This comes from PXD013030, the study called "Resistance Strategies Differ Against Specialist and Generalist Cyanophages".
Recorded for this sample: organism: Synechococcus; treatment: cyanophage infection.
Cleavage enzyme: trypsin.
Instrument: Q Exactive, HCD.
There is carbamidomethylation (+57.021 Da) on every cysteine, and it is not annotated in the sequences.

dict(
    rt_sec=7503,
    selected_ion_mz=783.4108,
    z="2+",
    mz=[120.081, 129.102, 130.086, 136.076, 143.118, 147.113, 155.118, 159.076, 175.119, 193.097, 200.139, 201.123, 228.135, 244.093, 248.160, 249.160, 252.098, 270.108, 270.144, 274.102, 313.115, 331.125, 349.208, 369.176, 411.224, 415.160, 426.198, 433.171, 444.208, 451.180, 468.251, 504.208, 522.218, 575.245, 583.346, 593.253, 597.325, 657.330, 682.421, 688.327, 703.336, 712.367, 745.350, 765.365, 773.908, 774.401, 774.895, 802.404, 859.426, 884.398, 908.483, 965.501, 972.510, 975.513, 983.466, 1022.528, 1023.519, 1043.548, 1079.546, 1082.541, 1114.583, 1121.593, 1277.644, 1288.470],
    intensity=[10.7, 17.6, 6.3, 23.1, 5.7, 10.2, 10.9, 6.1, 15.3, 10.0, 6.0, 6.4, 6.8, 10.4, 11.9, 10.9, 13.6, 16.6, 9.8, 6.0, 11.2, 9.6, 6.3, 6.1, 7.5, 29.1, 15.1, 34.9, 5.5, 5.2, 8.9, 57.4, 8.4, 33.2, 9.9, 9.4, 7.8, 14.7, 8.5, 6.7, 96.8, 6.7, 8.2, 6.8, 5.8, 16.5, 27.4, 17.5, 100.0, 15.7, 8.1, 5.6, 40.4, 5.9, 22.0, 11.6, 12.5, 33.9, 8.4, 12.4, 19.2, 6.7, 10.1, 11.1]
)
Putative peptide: (+26)-KDTLVVGDDTFTTK
Chance of being right: 55%
Annotation: imm F at 120.081 | y(1)-H2O at 129.102 | y(1)-NH3 at 130.086 | y(1) at 147.113 | b(1) at 155.118 | y(2) at 248.160 | b(2) at 270.144 | y(3) at 349.208 | b(5) at 583.346 | y(5) at 597.325 | parent-H2O^2 at 774.401 | parent-NH3^2 at 774.895 | y(8) at 884.398 | y(9) at 983.466 | y(10) at 1082.541